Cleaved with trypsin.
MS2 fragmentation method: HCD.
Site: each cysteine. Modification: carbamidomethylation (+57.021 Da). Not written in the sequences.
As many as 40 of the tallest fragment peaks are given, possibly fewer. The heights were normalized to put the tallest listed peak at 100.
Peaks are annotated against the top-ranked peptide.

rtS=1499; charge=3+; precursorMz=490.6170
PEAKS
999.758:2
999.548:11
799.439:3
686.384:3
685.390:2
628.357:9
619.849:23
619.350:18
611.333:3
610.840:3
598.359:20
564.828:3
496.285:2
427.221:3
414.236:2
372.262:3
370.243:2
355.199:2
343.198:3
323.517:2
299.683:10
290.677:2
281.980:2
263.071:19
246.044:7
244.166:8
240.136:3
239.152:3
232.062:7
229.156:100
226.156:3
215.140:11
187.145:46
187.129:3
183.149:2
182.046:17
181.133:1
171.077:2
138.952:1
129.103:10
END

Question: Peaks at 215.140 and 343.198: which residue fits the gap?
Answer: It works out to 128.058, which fits glutamine (Q) (residue mass 128.059).

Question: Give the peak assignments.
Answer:
| m/z | ion |
|---|---|
| 244.17 | y2 |
| 372.26 | y3 |
| 598.36 | y5 |
| 299.68 | y5++ |
| 685.39 | y6 |
| 799.44 | y7 |
| 999.55 | y9 |
| 628.36 | y11++ |
| 215.14 | b2 |
| 343.20 | b3 |
| 129.10 | y1-H2O |
| 226.16 | y2-H2O |
| 290.68 | y5-H2O++ |
| 619.35 | y11-H2O++ |
| 619.85 | y11-NH3++ |
| 187.15 | a2 |
| 355.20 | internal PEK |
| 370.24 | internal LQK |

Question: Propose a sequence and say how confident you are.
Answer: TLQKISNSPEKPK
ID confidence: 99%
Lower-ranked matches: none